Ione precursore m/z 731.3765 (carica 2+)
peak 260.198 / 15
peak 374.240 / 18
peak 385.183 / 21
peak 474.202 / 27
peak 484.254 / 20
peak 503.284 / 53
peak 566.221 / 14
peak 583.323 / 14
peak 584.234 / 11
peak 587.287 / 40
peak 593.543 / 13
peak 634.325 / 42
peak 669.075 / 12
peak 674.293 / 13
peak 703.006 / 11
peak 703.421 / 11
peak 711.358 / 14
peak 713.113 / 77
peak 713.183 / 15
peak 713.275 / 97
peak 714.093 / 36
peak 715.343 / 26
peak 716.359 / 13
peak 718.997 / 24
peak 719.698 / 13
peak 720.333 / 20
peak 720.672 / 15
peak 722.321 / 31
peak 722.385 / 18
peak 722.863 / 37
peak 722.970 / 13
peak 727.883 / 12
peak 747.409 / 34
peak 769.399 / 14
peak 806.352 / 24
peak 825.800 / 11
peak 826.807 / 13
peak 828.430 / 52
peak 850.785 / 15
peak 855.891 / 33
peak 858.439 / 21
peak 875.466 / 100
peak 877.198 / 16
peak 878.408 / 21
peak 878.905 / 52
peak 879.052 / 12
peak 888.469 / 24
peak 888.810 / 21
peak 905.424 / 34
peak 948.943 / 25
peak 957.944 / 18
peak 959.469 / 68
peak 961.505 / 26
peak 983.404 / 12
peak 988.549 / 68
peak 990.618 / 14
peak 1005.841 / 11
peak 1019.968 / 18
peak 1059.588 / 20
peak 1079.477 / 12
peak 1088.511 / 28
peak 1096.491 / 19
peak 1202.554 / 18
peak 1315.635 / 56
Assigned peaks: 260.20 y2 | 374.24 y3 | 503.28 y4 | 634.33 y5 | 747.41 y6 | 875.47 y7 | 988.55 y8 | 1059.59 y9 | 474.20 b5 | 587.29 b6 | 715.34 b7 | 828.43 b8 | 959.47 b9 | 1088.51 b10 | 1202.55 b11 | 1315.64 b12 | 858.44 y7-NH3 | 722.86 parent-NH3^2
Likeliest peptide: ICDAAIQLMENIK
Conf.: 99%
Lower-ranked matches: none
Modifications: none
Calculated monoisotopic mass: 1460.7367 Da
Precursor mass error: +1.2 ppm
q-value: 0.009
Species: Staphylococcus aureus
Neutral mass: 1460.738 Da
Residues the ladder does not order: I1-A4

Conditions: Source organism: Staphylococcus aureus. Experimental condition: strain: USA300 JE2; material: cells; medium: tryptic soy agar with 100 mM MgCl2; time: 24 h growth; extract: streptavidin enrichment of probe-labelled proteins. Proteins were digested with trypsin. Instrument: LTQ Orbitrap; fragmentation: CID.